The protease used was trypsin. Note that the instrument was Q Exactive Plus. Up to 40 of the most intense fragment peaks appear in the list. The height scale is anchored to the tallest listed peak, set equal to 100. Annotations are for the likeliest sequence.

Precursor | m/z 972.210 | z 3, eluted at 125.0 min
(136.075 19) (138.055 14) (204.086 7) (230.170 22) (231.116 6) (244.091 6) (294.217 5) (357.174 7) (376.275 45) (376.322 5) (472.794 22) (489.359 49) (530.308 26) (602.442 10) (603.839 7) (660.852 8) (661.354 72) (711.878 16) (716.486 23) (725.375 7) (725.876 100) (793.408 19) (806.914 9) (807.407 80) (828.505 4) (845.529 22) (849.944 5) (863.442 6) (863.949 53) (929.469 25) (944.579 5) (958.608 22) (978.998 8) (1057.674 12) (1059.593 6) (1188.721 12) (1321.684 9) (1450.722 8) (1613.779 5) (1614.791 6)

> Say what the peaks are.
  376.275 y1
  489.359 y2
  602.442 y3
  716.486 y4
  845.529 y5
  958.608 y6
  1057.674 y7
  1188.721 y8
  294.217 b1++
  944.579 b4
  472.794 b4++
  530.308 b5++
  603.839 b6++
  661.354 b7++
  725.876 b8++
  807.407 b9++
  863.949 b10++
  929.469 b11++
  978.998 b12++
  828.505 y5-NH3
  231.116 internal-MV
  244.091 internal-EN
  357.174 internal-IEN
  136.075 Imm-Y
  230.170 intact tag

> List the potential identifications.
  [TMT6plex]-K[TMT6plex]LEDDFDEYIMVIENIIK[TMT6plex] (confidence 99%)

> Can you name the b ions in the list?
b1, b4, b5, b6, b7, b8, b9, b10, b11 and b12.

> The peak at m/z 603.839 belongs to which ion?
The signal at m/z 603.839 corresponds to b6++, namely the first 6 residues (KLEDDF), charge 2+.